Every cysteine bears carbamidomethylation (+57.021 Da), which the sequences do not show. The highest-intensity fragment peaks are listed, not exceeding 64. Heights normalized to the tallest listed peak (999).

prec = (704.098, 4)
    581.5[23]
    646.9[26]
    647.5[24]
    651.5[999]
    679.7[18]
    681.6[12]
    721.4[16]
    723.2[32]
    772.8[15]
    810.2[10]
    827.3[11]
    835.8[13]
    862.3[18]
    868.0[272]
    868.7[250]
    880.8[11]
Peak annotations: y23^3+ = 868.0 | y13^2+ = 723.2 | y10^2+ = 581.5
Ranked matches:
- VLPGMHHPIQMKPADSEKNNAVEDR (confidence 0.90)
Calculated monoisotopic mass: 2812.3749 Da
Backbone bonds with an ion: 3 of 24
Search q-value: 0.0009
Protein: CUGBP Elav-like family member 1 (CELF1, Q92879)
Location: 84-108
Organism: Homo sapiens
Measured neutral mass: 2812.363 Da
Residues the ladder does not order: V1-L2, P3-K12, P13-D15, S16-R25

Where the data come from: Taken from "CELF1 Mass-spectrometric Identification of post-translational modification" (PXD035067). The sample under study is from Homo sapiens. Proteins were proteolysed with trypsin. Instrument and fragmentation method: Orbitrap Fusion Lumos, CID. Low-resolution MS/MS; allow 0.5 m/z on fragment masses.